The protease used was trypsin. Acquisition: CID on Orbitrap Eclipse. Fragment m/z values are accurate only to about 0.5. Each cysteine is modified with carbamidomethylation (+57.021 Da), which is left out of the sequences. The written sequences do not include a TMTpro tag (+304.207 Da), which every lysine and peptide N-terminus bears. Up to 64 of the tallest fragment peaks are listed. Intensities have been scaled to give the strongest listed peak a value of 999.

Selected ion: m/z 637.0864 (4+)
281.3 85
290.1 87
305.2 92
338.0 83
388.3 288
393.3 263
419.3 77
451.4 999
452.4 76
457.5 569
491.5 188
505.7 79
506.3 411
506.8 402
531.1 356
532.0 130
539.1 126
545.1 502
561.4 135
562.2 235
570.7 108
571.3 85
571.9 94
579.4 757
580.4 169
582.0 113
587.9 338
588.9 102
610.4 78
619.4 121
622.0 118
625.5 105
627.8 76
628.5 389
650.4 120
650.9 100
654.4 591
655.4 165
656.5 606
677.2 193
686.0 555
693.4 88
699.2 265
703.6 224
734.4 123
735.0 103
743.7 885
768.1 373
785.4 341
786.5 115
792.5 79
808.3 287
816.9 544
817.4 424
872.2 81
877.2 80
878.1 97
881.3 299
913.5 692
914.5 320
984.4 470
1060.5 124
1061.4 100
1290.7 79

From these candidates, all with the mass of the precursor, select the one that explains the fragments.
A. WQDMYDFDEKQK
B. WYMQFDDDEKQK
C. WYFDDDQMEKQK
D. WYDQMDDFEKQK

Option B, WYMQFDDDEKQK.

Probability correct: 99%
Identified fragments:
y1	451.4
y1 iso1	452.4
y8^3	545.1
y2-H2O	561.4
y2	579.4
y2 iso1	580.4
y9^3	587.9
y5^2	628.5
b2	654.4
b2 iso1	655.4
y6^2	686.0
b8^2	703.6
y7-H2O^2	734.4
y7^2	743.7
b9^2	768.1
b3	785.4
b3 iso1	786.5
y8^2	816.9
y9-H2O^2	872.2
y9^2	881.3
b4	913.5
b4 iso1	914.5
b10^2	984.4
b5	1060.5
b5 iso1	1061.4
b7	1290.7